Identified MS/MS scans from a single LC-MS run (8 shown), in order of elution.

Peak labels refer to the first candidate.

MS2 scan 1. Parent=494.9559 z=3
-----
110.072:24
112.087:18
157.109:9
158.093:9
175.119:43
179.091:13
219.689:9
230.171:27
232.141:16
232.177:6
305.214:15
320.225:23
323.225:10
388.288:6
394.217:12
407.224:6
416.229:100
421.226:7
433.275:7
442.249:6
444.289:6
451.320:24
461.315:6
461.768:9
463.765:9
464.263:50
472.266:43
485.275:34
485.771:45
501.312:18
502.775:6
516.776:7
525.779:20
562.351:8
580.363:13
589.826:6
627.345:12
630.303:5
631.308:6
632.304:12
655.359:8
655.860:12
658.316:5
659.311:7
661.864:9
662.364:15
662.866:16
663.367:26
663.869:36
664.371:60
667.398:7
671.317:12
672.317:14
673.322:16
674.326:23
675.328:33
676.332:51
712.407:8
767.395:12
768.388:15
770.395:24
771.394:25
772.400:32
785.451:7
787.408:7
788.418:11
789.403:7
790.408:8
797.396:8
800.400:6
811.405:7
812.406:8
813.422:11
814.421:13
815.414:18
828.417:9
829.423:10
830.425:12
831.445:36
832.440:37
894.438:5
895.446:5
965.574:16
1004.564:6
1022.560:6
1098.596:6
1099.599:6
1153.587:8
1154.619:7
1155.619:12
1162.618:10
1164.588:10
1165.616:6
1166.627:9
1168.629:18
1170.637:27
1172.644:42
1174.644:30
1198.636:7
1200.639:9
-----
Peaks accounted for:
| m/z | ion |
|---|---|
| 451.320 | y1+ +K[+304.2071] |
| 580.363 | y2+ +E |
| 667.398 | y3+ +S |
| 1022.560 | y7+ |
| 461.315 | b1+ +[+304.2071]-R |
| 516.776 | b7++ |
| 562.351 | y2-H2O+ |
| 502.775 | y7-H2O++ |
| 501.312 | b2-NH3+ |
| 712.407 | b4-NH3+ |
| 112.087 | imm(R-NH3) |
| 305.214 | tag ion |
Proposed peptides:
1. [+304.2071]-RGPNSSEK[+304.2071]	very likely, 90%
PTMs: a TMTpro tag on the N-terminus and a TMTpro tag on K8 | Precursor error: +0.8 ppm | Protein's organism: Arabidopsis thaliana | Order taken from the database: G2-S5

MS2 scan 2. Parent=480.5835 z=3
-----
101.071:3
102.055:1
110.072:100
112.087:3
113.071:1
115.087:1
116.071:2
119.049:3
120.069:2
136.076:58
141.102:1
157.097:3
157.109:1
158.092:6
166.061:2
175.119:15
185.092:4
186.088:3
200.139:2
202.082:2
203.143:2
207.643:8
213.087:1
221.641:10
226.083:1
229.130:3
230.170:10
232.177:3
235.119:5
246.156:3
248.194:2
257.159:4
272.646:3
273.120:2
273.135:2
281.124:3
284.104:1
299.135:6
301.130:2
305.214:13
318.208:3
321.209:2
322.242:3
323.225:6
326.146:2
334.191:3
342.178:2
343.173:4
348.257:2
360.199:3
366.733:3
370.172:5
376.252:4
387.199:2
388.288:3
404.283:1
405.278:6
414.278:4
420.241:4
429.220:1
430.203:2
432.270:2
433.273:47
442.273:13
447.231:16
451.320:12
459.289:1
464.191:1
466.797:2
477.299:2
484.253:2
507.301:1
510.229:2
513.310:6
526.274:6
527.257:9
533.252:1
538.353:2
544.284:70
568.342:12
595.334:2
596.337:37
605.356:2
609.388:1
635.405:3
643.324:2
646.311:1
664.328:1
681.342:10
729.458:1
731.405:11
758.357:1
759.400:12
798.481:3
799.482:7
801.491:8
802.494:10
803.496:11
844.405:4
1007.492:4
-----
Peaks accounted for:
| m/z | ion |
|---|---|
| 175.119 | y1+ +R |
| 246.156 | y2+ +A |
| 360.199 | y3+ +N |
| 447.231 | y4+ +S |
| 544.284 | y5+ +P |
| 272.646 | y5++ |
| 681.342 | y6+ +H |
| 844.405 | y7+ +Y |
| 433.273 | b1+ +[+304.2071]-Q |
| 596.337 | b2+ +Y |
| 759.400 | b3+ +Y |
| 157.109 | y1-H2O+ |
| 158.092 | y1-NH3+ |
| 229.130 | y2-NH3+ |
| 343.173 | y3-NH3+ |
| 429.220 | y4-H2O+ |
| 430.203 | y4-NH3+ |
| 526.274 | y5-H2O+ |
| 527.257 | y5-NH3+ |
| 405.278 | a1+ |
| 568.342 | a2+ |
| 731.405 | a3+ |
| 157.097 | int(PS-CO) |
| 185.092 | int(PS) |
| 186.088 | int(NA) |
| 202.082 | int(SN) |
| 235.119 | int(HP) |
| 273.120 | int(SNA) |
| 273.135 | int(YH-CO) |
| 281.124 | int(PSN-H2O) |
| 299.135 | int(PSN) |
| 301.130 | int(YH) |
| 370.172 | int(PSNA) |
| 464.191 | int(YYH) |
| 101.071 | imm(Q) |
| 110.072 | imm(H) |
| 112.087 | imm(R-NH3) |
| 136.076 | imm(Y) |
| 305.214 | tag ion |
Proposed peptides:
1. [+304.2071]-QYYHPSNAR	near certain, 99%
PTMs: a TMTpro tag on the N-terminus | Precursor error: +0.6 ppm | Order taken from the database: none

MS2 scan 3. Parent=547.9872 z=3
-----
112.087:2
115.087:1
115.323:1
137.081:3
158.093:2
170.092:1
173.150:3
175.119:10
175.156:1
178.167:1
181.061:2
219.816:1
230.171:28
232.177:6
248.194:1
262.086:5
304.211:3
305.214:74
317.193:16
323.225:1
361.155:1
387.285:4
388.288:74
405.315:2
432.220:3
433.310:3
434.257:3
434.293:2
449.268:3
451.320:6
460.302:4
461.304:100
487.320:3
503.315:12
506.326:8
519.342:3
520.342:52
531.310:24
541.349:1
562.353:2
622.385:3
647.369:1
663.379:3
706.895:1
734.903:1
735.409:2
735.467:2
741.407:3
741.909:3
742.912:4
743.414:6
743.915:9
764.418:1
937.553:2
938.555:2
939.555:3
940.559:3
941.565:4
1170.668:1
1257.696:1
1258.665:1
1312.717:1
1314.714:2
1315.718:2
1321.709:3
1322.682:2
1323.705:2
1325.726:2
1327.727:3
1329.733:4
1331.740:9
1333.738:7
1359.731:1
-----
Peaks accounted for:
| m/z | ion |
|---|---|
| 175.119 | y1+ +R |
| 317.193 | y3+ +AA |
| 432.220 | y4+ +D |
| 449.268 | b2+ +[+304.2071]-GS |
| 562.353 | b3+ +I |
| 541.349 | b5++ +SK[+304.2071] |
| 663.379 | b7++ +ED |
| 158.093 | y1-NH3+ |
| 112.087 | imm(R-NH3) |
| 305.214 | tag ion |
Proposed peptides:
1. [+304.2071]-GSISK[+304.2071]EDAAR	very likely, 90%
PTMs: a TMTpro tag on the N-terminus and a TMTpro tag on K5 | Precursor error: +3.3 ppm | Order taken from the database: G1-S2, S4-K5

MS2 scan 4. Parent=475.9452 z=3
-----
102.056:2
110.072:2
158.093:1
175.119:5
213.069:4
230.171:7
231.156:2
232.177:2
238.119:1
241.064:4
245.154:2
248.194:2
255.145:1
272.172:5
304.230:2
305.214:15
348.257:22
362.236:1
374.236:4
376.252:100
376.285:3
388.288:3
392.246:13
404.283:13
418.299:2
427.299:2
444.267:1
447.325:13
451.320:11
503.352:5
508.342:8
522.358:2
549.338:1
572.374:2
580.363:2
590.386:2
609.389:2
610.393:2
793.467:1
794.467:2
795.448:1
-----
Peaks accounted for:
| m/z | ion |
|---|---|
| 451.320 | y1+ +K[+304.2071] |
| 580.363 | y2+ +E |
| 392.246 | b1+ +[+304.2071]-S |
| 102.056 | imm(E) |
| 305.214 | tag ion |
Proposed peptides:
1. [+304.2071]-SPPPYEK[+304.2071]	very likely, 90%
PTMs: a TMTpro tag on the N-terminus and a TMTpro tag on K7 | Precursor error: -1.6 ppm | Order taken from the database: P2-Y5

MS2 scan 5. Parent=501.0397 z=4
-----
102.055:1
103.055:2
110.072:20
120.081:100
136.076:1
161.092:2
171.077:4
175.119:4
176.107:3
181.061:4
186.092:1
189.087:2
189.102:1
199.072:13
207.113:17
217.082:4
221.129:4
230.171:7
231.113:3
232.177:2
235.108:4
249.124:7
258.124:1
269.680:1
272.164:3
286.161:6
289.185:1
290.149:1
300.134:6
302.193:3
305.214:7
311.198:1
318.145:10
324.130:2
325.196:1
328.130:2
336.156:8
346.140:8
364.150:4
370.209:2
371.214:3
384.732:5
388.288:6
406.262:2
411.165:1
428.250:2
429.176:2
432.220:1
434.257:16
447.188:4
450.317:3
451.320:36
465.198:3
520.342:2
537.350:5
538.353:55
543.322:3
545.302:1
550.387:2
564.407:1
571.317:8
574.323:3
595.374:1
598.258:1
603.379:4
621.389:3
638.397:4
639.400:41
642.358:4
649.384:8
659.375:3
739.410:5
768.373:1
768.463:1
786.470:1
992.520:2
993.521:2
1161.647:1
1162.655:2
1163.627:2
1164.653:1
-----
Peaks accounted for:
| m/z | ion |
|---|---|
| 451.320 | y1+ +K[+304.2071] |
| 550.387 | y2+ +V |
| 574.323 | y7++ |
| 659.375 | y9++ +GL |
| 434.257 | b1+ +[+304.2071]-E |
| 571.317 | b2+ +H |
| 286.161 | b2++ |
| 371.214 | b4++ +LG |
| 406.262 | a1+ |
| 543.322 | a2+ |
| 102.055 | imm(E) |
| 110.072 | imm(H) |
| 305.214 | tag ion |
Proposed peptides:
1. [+304.2071]-EHLGLPNRDDVK[+304.2071]	near certain, 99%
PTMs: a TMTpro tag on the N-terminus and a TMTpro tag on K12 | Precursor error: -0.2 ppm | Order taken from the database: P6-D10

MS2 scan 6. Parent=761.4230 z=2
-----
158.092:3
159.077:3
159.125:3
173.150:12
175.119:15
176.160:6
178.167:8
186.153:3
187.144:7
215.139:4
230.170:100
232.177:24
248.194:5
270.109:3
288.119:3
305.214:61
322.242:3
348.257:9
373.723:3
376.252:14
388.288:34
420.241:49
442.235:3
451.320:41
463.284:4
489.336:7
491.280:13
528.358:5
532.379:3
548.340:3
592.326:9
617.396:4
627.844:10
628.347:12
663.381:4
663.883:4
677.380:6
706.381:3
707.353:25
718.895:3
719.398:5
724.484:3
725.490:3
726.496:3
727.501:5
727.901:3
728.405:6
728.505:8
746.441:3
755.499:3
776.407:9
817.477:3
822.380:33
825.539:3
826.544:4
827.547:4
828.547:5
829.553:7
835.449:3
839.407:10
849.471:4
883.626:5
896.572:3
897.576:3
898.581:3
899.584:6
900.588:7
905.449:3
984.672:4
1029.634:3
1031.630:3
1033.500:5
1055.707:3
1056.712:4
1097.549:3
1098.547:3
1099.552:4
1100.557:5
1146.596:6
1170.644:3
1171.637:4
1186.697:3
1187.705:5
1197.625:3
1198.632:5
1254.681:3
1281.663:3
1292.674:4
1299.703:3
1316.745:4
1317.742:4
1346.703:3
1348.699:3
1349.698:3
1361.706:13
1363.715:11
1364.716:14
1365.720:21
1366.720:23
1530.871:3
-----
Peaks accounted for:
| m/z | ion |
|---|---|
| 175.119 | y1+ +R |
| 776.407 | y7+ |
| 905.449 | y8+ +E |
| 1033.500 | y9+ +Q |
| 1146.596 | y10+ +I |
| 376.252 | b1+ +[+304.2071]-A |
| 489.336 | b2+ +I |
| 617.396 | b3+ +Q |
| 746.441 | b4+ +E |
| 817.477 | b5+ +A |
| 158.092 | y1-NH3+ |
| 348.257 | a1+ |
| 305.214 | tag ion |
Proposed peptides:
1. [+304.2071]-AIQEASAC[+57.0215]IVR	very likely, 90%
PTMs: a TMTpro tag on the N-terminus and carbamidomethylation on C8 | Precursor error: +0.6 ppm | Order taken from the database: S6-V10
Probable second peptide in the scan: [+304.2071]-DATDDK[+304.2071]VTIESAEATK[+304.2071]K[+304.2071] [z=4] - y1+ 451.320, b2+ 491.280, b3+ 592.326, b4+ 707.353, b5+ 822.380, y2+ 883.626, y3+ 984.672, y4+ 1055.707, b6+ 1254.681

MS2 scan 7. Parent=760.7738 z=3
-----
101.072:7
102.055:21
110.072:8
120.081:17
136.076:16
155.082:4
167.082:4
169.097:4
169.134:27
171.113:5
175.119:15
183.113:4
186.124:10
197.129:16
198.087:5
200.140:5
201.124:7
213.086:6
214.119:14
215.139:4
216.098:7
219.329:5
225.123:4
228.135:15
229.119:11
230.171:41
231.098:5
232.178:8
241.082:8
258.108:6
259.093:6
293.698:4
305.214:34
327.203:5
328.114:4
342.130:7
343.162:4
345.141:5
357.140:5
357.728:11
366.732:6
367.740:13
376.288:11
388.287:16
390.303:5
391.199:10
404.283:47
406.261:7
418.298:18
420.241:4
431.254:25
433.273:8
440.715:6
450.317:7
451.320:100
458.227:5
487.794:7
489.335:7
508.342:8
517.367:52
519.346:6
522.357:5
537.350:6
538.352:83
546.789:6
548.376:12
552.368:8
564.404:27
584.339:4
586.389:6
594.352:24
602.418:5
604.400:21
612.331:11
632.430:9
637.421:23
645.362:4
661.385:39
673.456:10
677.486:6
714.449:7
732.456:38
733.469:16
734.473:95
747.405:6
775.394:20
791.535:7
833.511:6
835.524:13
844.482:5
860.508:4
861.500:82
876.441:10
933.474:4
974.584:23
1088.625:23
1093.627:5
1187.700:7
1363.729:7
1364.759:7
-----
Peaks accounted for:
| m/z | ion |
|---|---|
| 451.320 | y1+ +K[+304.2071] |
| 538.352 | y2+ +S |
| 637.421 | y3+ +V |
| 734.473 | y4+ +P |
| 367.740 | y4++ |
| 835.524 | y5+ +T |
| 404.283 | b1+ +[+304.2071]-V |
| 517.367 | b2+ +I |
| 604.400 | b3+ +S |
| 732.456 | b4+ +Q |
| 861.500 | b5+ +E |
| 974.584 | b6+ +L |
| 1088.625 | b7+ +N |
| 1187.700 | b8+ +V |
| 586.389 | b3-H2O+ |
| 714.449 | b4-H2O+ |
| 844.482 | b5-NH3+ |
| 376.288 | a1+ |
| 833.511 | a5+ |
| 169.134 | int(PV-CO) |
| 183.113 | int(IS-H2O) |
| 186.124 | int(NV-CO) |
| 197.129 | int(PV) |
| 198.087 | int(SQ-H2O) |
| 200.140 | int(LN-CO) |
| 201.124 | int(IS) |
| 213.086 | int(ET-H2O) |
| 214.119 | int(NV) |
| 216.098 | int(SQ) |
| 228.135 | int(LN) |
| 229.119 | int(VE) |
| 231.098 | int(ET) |
| 241.082 | int(EE-H2O) |
| 258.108 | int(QE) |
| 259.093 | int(EE) |
| 327.203 | int(LNV) |
| 343.162 | int(NVE) |
| 345.141 | int(SQE) |
| 458.227 | int(ISQE) |
| 101.072 | imm(Q) |
| 102.055 | imm(E) |
| 305.214 | tag ion |
Proposed peptides:
1. [+304.2071]-VISQELNVEETPVSK[+304.2071]	near certain, 99%
PTMs: a TMTpro tag on the N-terminus and a TMTpro tag on K15 | Precursor error: +5.5 ppm | Order taken from the database: none

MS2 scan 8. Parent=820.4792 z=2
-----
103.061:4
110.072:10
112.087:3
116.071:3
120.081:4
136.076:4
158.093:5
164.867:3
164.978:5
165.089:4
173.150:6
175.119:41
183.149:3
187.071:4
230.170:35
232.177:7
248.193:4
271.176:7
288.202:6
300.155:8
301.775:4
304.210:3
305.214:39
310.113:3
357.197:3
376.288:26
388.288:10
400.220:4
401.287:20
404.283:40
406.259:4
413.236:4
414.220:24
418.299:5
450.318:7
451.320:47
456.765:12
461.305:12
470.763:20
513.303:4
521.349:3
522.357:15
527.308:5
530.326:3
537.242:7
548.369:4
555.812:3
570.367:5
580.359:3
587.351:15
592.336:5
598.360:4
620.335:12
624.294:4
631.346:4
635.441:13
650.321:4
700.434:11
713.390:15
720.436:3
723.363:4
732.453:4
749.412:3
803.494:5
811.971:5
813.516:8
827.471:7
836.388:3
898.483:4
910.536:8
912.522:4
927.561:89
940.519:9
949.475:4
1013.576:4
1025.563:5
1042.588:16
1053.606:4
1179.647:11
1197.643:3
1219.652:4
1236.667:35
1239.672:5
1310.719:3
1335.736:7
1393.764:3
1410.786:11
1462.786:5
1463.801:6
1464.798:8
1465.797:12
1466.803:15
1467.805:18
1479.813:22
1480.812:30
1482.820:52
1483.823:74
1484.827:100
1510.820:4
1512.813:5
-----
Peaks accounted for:
| m/z | ion |
|---|---|
| 175.119 | y1+ +R |
| 288.202 | y2+ +I |
| 401.287 | y3+ +I |
| 530.326 | y4+ +E |
| 587.351 | y5+ +G |
| 700.434 | y6+ +I |
| 813.516 | y7+ +L |
| 927.561 | y8+ +N |
| 1042.588 | y9+ +D |
| 1179.647 | y10+ +H |
| 1236.667 | y11+ +G |
| 404.283 | b1+ +[+304.2071]-V |
| 461.305 | b2+ +G |
| 598.360 | b3+ +H |
| 713.390 | b4+ +D |
| 940.519 | b6+ +NL |
| 470.763 | b6++ |
| 1053.606 | b7+ +I |
| 527.308 | b7++ |
| 555.812 | b8++ +G |
| 1239.672 | b9+ +E |
| 620.335 | b9++ |
| 158.093 | y1-NH3+ |
| 271.176 | y2-NH3+ |
| 513.303 | y4-NH3+ |
| 910.536 | y8-NH3+ |
| 1025.563 | y9-NH3+ |
| 1219.652 | y11-NH3+ |
| 580.359 | b3-H2O+ |
| 376.288 | a1+ |
| 570.367 | a3+ |
| 912.522 | a6+ |
| 811.971 | precursor-NH3++ |
| 300.155 | int(IGE) |
| 310.113 | int(GHD) |
| 413.236 | int(LIGE) |
| 110.072 | imm(H) |
| 112.087 | imm(R-NH3) |
| 305.214 | tag ion |
Proposed peptides:
1. [+304.2071]-VGHDNLIGEIIR	near certain, 99%
PTMs: a TMTpro tag on the N-terminus | Precursor error: +3.7 ppm | Protein's organism: Arabidopsis thaliana | Order taken from the database: none

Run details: The sample under study is from Arabidopsis thaliana. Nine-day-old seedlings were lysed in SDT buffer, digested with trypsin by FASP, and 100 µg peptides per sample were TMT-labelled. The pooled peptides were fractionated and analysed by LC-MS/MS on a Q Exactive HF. Sample conditions: material: seedlings; medium: MS solid medium. Proteolysis was carried out with trypsin. Instrument and fragmentation method: Q Exactive HF, HCD.